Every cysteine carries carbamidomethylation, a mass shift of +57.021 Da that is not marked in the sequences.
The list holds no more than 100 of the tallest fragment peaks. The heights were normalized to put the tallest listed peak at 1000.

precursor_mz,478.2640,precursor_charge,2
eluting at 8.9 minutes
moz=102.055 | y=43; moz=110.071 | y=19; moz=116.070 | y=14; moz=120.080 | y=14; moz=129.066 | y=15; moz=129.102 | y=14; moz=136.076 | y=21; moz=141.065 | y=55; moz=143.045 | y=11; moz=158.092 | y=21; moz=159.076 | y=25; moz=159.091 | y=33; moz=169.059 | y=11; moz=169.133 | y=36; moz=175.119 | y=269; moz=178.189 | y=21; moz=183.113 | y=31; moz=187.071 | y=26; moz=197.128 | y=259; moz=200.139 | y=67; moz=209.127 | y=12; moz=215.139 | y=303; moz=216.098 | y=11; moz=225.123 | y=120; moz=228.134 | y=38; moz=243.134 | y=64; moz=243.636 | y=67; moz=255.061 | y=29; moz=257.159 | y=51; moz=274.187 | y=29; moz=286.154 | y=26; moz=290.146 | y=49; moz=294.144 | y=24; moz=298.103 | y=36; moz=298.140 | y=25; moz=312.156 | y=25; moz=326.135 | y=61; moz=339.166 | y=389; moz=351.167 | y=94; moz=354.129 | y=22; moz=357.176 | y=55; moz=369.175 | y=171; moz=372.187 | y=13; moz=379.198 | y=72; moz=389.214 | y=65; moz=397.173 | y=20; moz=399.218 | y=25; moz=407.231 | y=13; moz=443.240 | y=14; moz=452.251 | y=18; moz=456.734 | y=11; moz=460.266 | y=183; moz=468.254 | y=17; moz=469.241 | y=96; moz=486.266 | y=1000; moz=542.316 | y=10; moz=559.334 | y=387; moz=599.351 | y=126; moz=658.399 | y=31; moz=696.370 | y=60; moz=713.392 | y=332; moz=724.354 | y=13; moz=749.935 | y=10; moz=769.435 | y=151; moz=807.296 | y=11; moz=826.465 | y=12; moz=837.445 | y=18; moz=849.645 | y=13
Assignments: y1 = 175.12, y2 = 290.15, y3 = 389.21, y4 = 486.27, y4++ = 243.64, y5 = 599.35, y6 = 713.39, b2 = 243.13, b3 = 357.18, y1-NH3 = 158.09, y3-NH3 = 372.19, y4-H2O = 468.25, y4-NH3 = 469.24, y6-NH3 = 696.37, b2-H2O = 225.12, b3-H2O = 339.17, b4-H2O = 452.25, a1 = 102.06, a2 = 215.14, PV-CO internal = 169.13, PV internal = 197.13, LN-CO internal = 200.14, LN internal = 228.13, PVD internal = 312.16
Best match: ELNLPVDR
Est. probability: 99%
Runners-up: none
PTMs: none
Elemental formula: C41H70N12O14
Calculated mass: 954.5134 Da
Mass error: +0.0 ppm
Intensity explained: 65%
Cleavages seen: 6 of 7
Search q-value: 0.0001
Order not fixed by the main ion series: E1-L2

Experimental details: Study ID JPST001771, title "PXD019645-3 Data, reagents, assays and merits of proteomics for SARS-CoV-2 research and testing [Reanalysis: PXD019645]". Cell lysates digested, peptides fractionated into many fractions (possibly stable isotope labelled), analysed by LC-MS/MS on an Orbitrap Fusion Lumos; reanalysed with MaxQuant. Conditions of this sample: material: cells. The proteins had been digested by trypsin. The data come from Orbitrap Fusion Lumos.